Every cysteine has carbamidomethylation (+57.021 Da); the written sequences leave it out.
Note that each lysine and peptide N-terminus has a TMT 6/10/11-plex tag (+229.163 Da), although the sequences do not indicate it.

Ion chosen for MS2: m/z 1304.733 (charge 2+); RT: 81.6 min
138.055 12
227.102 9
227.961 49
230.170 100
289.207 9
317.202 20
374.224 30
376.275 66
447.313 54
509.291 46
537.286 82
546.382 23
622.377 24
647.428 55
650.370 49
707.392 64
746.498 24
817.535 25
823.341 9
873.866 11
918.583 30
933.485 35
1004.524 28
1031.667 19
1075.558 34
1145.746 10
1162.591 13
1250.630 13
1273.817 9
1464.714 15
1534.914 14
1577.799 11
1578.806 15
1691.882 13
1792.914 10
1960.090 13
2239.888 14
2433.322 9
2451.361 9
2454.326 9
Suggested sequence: SGYLGPEAASSSQLLTAVTVAK (99%)
Modifications: only the fixed ones | Calculated mass: 2607.4525 Da | Intensity explained: 81% | Backbone bonds with an ion: 18 of 21 | Measured neutral mass: 2607.451 Da | Residues whose order the peaks leave open: P6-E7, S11-Q13
Matched peaks: y1 +K (376.275), y2 +A (447.313), y3 +V (546.382), y4 +T (647.428), y5 +V (746.498), y6 +A (817.535), y7 +T (918.583), y8 +L (1031.667), b1 +S (317.202), b2 +G (374.224), b3 +Y (537.286), b4 +L (650.370), b5 +G (707.392), b7 +PE (933.485), b8 +A (1004.524), b9 +A (1075.558), b10 +S (1162.591), b13 +SSQ (1464.714), b14 +L (1577.799), a1 (289.207), a3 (509.291), a4 (622.377), int. PE (227.102), tag ion (230.170), b14 M+1 (1578.806)

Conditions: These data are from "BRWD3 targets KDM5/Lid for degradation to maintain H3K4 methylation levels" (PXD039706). Taxon: Drosophila melanogaster. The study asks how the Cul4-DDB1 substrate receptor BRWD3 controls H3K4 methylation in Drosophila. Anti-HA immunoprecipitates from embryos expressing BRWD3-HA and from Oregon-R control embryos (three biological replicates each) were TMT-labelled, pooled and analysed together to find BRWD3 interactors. Sample details: material: embryos; time: 18-24 h after egg laying; extract: anti-HA immunoprecipitation; mixed conditions: BRWD3-HA IP and Oregon-R control IP, 3 replicates each. Enzymatic digestion was performed using trypsin. MS instrument: Orbitrap Fusion | fragmentation: HCD.